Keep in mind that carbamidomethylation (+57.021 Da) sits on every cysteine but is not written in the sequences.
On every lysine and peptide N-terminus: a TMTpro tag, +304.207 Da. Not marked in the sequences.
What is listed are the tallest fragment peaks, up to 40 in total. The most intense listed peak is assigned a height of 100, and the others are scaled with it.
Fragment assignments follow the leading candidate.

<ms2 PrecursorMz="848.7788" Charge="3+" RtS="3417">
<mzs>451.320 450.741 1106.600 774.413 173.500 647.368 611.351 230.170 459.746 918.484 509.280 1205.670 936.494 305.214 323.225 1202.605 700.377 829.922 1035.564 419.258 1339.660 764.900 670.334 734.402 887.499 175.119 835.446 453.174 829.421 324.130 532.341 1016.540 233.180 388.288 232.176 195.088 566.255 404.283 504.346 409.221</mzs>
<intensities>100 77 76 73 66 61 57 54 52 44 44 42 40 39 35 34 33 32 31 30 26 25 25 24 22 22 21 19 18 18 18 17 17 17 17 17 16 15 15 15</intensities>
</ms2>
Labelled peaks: 451.320 [y1 +K]; 611.351 [y2 +C]; 774.413 [y3 +Y]; 887.499 [y4 +I]; 1016.540 [y5 +E]; 1202.605 [y7 +GE]; 1339.660 [y8 +H]; 670.334 [y8++]; 419.258 [b1 +N]; 532.341 [b2 +L]; 647.368 [b3 +D]; 734.402 [b4 +S]; 835.446 [b5 +T]; 936.494 [b6 +T]; 1035.564 [b7 +V]; 1106.600 [b8 +A]; 1205.670 [b9 +V]; 700.377 [b11++ +HG]; 764.900 [b12++ +E]; 829.421 [b13++ +E]; 918.484 [b6-H2O]; 504.346 [a2]; 195.088 [internal HG]; 324.130 [internal HGE]; 453.174 [internal HGEE]; 305.214 [whole tag]; 829.922 [b13++ isotope]
Assignment: NLDSTTVAVHGEEIYCK
Probability: 0.99
Mods: only the fixed ones; Formula: C98[13C]14H180N24[15N]4O36S; Theoretical neutral mass: 2543.3187 Da; Precursor mass error: -1.6 ppm; Bonds covered: 16 of 16; Source protein: Cysteine and glycine-rich protein 1 (Csrp1, P47875); Position in protein: 43-59; Neutral mass: 2543.315 Da

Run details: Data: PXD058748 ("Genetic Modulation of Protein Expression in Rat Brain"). The sample was sourced from Rattus norvegicus. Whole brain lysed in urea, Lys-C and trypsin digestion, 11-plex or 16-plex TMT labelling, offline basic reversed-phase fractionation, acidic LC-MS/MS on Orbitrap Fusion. Digestion enzyme: trypsin. Spectra were acquired by HCD fragmentation; the instrument was Orbitrap Fusion.